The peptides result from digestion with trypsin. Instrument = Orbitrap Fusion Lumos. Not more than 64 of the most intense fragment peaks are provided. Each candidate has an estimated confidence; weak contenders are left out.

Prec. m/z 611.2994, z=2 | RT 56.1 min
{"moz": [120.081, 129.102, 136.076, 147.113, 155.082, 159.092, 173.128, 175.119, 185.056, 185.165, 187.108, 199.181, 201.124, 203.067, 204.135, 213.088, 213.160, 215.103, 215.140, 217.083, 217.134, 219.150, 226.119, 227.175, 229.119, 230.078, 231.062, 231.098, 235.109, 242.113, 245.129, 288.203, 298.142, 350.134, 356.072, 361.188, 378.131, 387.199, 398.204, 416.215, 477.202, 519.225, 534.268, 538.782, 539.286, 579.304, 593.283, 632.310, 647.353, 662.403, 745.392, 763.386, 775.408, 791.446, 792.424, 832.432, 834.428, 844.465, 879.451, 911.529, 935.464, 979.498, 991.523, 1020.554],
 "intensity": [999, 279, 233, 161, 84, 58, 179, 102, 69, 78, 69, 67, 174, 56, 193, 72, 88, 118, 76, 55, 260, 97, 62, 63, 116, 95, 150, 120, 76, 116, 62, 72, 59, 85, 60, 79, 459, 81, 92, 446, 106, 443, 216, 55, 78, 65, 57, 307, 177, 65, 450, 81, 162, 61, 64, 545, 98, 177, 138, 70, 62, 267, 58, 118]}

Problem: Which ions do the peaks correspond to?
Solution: 147.113 -> y1 +K, 204.135 -> y2 +G, 416.215 -> y4 +PD, 519.225 -> y5 +C, 632.310 -> y6 +L, 745.392 -> y7 +L, 844.465 -> y8 +V, 991.523 -> y9 +F, 231.062 -> b2 +DD, 378.131 -> b3 +F, 477.202 -> b4 +V, 129.102 -> y1-H2O, 187.108 -> y2-NH3, 398.204 -> y4-H2O, 203.067 -> a2, 350.134 -> a3, 185.165 -> int VL-CO, 199.181 -> int LL-CO, 213.088 -> int PD, 213.160 -> int VL, 227.175 -> int LL, 120.081 -> imm F

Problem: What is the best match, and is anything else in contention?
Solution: DDFVLLCPDGK, very high

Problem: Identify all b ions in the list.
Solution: b2, b3 and b4.